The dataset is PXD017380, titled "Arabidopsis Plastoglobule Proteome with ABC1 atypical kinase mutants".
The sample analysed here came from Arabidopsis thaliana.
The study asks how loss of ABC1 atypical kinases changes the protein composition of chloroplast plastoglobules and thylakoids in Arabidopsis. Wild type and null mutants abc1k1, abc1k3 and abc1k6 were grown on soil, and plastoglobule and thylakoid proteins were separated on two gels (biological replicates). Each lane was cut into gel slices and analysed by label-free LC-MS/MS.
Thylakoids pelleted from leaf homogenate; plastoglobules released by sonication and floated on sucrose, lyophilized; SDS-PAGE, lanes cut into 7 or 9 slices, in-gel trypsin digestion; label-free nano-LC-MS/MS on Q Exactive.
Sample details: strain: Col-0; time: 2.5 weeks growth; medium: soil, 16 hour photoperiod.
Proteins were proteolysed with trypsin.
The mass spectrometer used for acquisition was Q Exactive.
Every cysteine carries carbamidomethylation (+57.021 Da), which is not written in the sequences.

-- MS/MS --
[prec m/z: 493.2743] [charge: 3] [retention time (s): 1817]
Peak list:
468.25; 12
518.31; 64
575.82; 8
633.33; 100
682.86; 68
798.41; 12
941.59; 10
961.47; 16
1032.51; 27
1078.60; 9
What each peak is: 468.25 [y4]; 518.31 [y9^2]; 575.82 [y10^2]; 633.33 [y11^2]; 682.86 [y12^2]
Candidate: LVDDVRQALYASK
How sure: probable
Alternative assignments: n/a
Calculated mass: 1476.7936 Da
Error: +5.0 ppm
Bonds covered: 5 of 12
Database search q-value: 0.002
Precursor neutral mass: 1476.801 Da